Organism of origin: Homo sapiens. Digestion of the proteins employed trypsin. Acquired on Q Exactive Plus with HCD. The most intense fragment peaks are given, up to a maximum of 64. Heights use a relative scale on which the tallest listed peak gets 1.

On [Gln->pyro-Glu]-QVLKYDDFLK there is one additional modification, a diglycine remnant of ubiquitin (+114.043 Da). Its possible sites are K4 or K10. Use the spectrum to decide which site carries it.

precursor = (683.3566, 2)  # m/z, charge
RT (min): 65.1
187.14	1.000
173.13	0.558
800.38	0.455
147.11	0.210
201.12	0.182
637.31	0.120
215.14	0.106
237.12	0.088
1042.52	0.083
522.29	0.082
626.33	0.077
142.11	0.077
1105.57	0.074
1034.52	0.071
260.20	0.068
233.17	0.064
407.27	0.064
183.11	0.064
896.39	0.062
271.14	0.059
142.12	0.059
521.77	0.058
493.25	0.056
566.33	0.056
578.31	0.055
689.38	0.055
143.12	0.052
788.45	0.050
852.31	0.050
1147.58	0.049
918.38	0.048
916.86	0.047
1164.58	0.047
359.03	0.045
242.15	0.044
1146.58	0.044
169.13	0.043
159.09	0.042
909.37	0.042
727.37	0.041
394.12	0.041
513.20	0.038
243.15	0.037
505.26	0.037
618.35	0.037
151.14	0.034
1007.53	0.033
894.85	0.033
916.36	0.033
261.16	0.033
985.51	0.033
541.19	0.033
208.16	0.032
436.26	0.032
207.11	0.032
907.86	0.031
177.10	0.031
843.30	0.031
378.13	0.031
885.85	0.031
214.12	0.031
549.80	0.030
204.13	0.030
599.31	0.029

The position is K4, as in [Gln->pyro-Glu]-QVLK[GG]YDDFLK. Ion(s) y(1) at 147.11, y(5) at 637.31 and y(6) at 800.38: match for K4, no match for K10.

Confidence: 99%
Peak labels:
147.11 y(1)
183.11 a(2)
260.20 y(2)
378.13 int DDF
394.12 int YDD
407.27 y(3)
505.26 y(4)-NH3
521.77 y(7)++
522.29 y(4)
541.19 int YDDF
566.33 b(4)
578.31 y(8)++
637.31 y(5)
800.38 y(6)
1042.52 y(7)
Probable second peptide in the scan: TVDNFVALATGEK, charge 2, m/z 682.86; its peaks: b(2) 201.12, y(6) 618.35, y(7) 689.38, y(8) 788.45, y(11) 1164.58